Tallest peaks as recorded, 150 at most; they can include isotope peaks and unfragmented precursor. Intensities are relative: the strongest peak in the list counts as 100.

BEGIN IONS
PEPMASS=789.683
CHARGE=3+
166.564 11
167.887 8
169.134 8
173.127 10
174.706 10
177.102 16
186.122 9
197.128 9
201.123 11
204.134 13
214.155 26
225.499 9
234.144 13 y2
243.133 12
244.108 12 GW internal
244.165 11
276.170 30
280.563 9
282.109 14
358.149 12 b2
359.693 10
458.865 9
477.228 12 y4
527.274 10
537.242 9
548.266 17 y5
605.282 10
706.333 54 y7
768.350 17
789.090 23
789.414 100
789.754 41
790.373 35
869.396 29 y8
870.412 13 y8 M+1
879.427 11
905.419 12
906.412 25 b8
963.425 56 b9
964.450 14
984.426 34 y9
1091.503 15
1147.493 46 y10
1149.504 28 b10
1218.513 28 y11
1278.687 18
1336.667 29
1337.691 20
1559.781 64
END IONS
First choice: YH(+57.02)TFTAGAGWAYDYGTAQDSK
Chance of being right: 60%
Runners-up: (+57.02)-YHTFTAGAGWAYDYGTAQDSK, probability 10%
The site of the modification is ambiguous.
Precursor neutral mass: 2366.027 Da

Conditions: Sample from Flavobacterium johnsoniae. Recorded for this sample: strain: CJ1827 (streptomycin-resistant derivative of ATCC 17061); material: cell lysate; medium: Casitone Yeast Extract (CYE); extract: anti-GFP co-immunoprecipitation after DSSO cross-linking. Peptides were produced with trypsin as the protease. Data acquired on Q Exactive Plus. The peak lists were processed by MaxQuant, which moves fragments of known charge to their 1+ m/z.